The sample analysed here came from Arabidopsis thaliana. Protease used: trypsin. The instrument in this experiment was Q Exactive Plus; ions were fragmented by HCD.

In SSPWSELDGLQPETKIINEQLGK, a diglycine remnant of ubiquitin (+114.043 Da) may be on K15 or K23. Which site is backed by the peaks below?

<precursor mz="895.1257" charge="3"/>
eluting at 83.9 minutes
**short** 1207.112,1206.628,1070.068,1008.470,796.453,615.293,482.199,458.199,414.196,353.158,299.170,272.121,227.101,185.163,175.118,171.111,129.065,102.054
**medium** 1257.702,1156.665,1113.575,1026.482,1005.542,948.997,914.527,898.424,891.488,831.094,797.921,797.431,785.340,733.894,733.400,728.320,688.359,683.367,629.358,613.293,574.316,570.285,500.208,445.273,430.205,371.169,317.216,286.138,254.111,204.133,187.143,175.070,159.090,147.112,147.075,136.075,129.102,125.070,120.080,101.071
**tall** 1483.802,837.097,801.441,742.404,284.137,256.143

The modified site is K15, giving SSPWSELDGLQPETK[+114.0429]IINEQLGK. Fits K15, not K23: y2 at 204.133, y7 at 801.441 and y8 at 914.527.

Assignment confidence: very strong, 99%
Peak identities: 742.40 = y12(2+); 284.14 = PW internal; 837.10 = y21(3+); 1483.80 = y12; 256.14 = PW-CO internal; 801.44 = y7; 204.13 = y2; 688.36 = y6; 914.53 = y8; 1113.58 = y19(2+); 797.92 = y13-NH3(2+); 129.10 = y1-H2O; 254.11 = b3-H2O; 317.22 = y3; 101.07 = Imm-Q; 629.36 = y10(2+); 371.17 = SPW internal; 728.32 = PWSELD internal; 147.08 = a2; 797.43 = y13-H2O(2+); 500.21 = PWSE internal; 175.07 = b2; 891.49 = y15(2+); 159.09 = Imm-W; 949.00 = y16(2+); 683.37 = PETK[+114.0429]I internal; 1005.54 = y17(2+); 147.11 = y1; 613.29 = PWSEL internal; 1257.70 = y10; 445.27 = y4; 733.89 = y12-NH3(2+); 430.21 = a4; 286.14 = LDG internal; 570.29 = PETK[+114.0429] internal; 574.32 = y5; 1156.67 = y9; 733.40 = y12-H2O(2+); 796.45 = PETK[+114.0429]II internal; 1206.63 = y20(2+); 227.10 = PE internal; 1070.07 = y18(2+); 414.20 = DGLQ internal; 458.20 = b4; 102.05 = Imm-E; 171.11 = GL internal; 272.12 = b3; 353.16 = SPW-H2O internal; 299.17 = GLQ internal